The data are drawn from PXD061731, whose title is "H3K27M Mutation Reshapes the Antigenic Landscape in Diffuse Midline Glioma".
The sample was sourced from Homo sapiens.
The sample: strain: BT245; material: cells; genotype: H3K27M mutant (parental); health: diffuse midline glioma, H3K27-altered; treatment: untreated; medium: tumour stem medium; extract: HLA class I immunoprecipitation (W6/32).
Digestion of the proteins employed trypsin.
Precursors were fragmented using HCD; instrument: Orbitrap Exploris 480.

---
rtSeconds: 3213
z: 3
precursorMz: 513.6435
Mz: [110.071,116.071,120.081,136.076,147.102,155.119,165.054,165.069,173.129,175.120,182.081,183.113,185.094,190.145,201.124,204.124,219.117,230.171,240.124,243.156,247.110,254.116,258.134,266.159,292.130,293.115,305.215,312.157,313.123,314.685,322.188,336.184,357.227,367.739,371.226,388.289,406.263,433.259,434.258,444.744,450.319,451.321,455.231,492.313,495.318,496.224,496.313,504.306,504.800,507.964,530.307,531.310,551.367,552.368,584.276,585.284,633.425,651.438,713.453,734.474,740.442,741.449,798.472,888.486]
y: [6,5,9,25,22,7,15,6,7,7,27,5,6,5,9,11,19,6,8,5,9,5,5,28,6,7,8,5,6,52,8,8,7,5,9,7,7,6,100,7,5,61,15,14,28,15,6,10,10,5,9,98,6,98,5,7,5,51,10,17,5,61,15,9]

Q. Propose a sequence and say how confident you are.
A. [TMTpro]-EPPIM[Oxidation]VTK[TMTpro] (almost certain)

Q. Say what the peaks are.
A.
- 173.129: internal VT-28
- 183.113: internal VT-18
- 201.124: internal VT
- 219.117: internal M[Oxidation]V-28
- 247.110: internal M[Oxidation]V
- 305.215: cleaved tag
- 406.263: a1
- 434.258: b1
- 451.321: y1
- 455.231: internal PPIM[Oxidation]
- 492.313: prec-64(3+)
- 507.964: prec-17(3+)
- 531.310: b2
- 552.368: y2
- 633.425: y3-18
- 651.438: y3
- 713.453: a4
- 734.474: y4-64
- 741.449: b4
- 798.472: y4
- 888.486: b5